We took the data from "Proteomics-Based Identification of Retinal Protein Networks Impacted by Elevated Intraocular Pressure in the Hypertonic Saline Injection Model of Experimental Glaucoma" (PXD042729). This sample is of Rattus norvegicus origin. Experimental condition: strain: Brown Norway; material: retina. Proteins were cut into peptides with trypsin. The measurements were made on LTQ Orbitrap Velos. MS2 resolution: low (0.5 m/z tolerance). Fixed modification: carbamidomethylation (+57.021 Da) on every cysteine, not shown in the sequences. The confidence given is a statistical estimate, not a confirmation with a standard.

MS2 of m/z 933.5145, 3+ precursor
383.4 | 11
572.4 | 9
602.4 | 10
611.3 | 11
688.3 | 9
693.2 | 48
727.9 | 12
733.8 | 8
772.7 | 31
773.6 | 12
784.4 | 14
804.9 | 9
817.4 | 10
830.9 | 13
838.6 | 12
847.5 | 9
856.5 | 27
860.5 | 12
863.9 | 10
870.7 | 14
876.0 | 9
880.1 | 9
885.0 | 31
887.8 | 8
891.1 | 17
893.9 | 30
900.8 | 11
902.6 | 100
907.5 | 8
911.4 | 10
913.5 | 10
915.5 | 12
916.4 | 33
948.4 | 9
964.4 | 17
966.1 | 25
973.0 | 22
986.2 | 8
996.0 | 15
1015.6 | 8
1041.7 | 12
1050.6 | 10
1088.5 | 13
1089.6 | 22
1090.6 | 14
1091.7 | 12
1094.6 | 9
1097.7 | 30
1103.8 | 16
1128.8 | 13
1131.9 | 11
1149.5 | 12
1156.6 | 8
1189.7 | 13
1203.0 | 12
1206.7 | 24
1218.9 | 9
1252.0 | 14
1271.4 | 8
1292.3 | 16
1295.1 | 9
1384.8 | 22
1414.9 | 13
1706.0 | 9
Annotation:
887.8  y_8
1089.6  y_10
1218.9  y_11
1414.9  y_13
772.7  y_14^2+
1131.9  y_20^2+
383.4  b_3
1384.8  b_12
693.2  b_12^2+
885.0  b_24^3+
1090.6  y_10 13C
Peptide candidates:
  ILRPGGCLFLKEPVETTGVNNDKIK (confidence 0.90)
Modified residues: only the fixed ones; Formula: C124H208N34O37S; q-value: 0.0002; Order not fixed by the main ion series: I1-R3, P4-G5, G6-K11, P13-V14, G18-I24